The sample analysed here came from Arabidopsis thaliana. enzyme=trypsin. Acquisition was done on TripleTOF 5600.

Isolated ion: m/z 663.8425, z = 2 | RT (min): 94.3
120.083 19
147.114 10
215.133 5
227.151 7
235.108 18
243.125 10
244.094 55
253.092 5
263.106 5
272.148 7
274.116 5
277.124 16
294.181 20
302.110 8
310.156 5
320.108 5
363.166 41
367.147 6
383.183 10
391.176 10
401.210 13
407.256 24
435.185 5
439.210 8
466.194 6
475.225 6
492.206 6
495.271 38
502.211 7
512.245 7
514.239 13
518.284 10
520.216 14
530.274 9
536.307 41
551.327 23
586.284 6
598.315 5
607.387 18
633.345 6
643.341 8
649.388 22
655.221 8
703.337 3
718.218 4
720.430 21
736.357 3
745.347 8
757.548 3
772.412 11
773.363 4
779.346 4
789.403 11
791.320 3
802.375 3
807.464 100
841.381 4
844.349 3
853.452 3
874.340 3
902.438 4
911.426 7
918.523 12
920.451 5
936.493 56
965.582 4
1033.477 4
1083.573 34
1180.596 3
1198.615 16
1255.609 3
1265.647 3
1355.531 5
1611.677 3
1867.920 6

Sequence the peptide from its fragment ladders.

With m/z 663.8425 and charge 2+, the precursor has a neutral mass of 1325.670 Da.

In the y series, reading runs from the C-terminus and begins at water plus a proton (19.018):
y1 147.114: +128.096 = K
y2 294.181: +147.067 = F
y4 536.307: +242.126 = a gap consistent with E + L/I, or K + N
y5 649.388: +113.081 = L/I
y6 720.430: +71.042 = A
y7 807.464: +87.034 = S
y8 936.493: +129.029 = E
y9 1083.573: +147.080 = F
y10 1198.615: +115.042 = D
Between the last y ion and the whole peptide (MH+): 128.06 = a gap consistent with Q, or A + G

Start at 1.007 (a proton) and follow the b series from the N-terminus:
b ion 244.094: +243.087 = a gap consistent with D + Q, or E + N, or G + W
b ion 1033.477: +789.383 = an unassigned stretch
Step from the final b ion to the whole peptide (MH+ - H2O): 275.19 = an unassigned stretch

What the steps support is [128.06]DFESAL[242.126]FK; they leave the rest open. Leu and Ile weigh the same, so both are written L.

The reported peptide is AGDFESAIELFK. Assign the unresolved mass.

128.06 Da is AG, whose residues add up to 128.059.
242.126 Da is EL, whose residues add up to 242.127.
Total: 1325.650 Da calculated, 1325.670 Da from the precursor.

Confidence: high, 99%
Labelled peaks:
* 807.464 = y7
* 936.493 = y8
* 244.094 = b3
* 536.307 = y4
* 1083.573 = y9
* 649.388 = y5
* 720.430 = y6
* 294.181 = y2
* 120.083 = imm(F)
* 1198.615 = y10
* 147.114 = y1
* 435.185 = int FESA
* 1033.477 = b10
* 1180.596 = y10-H2O
* 1255.609 = y11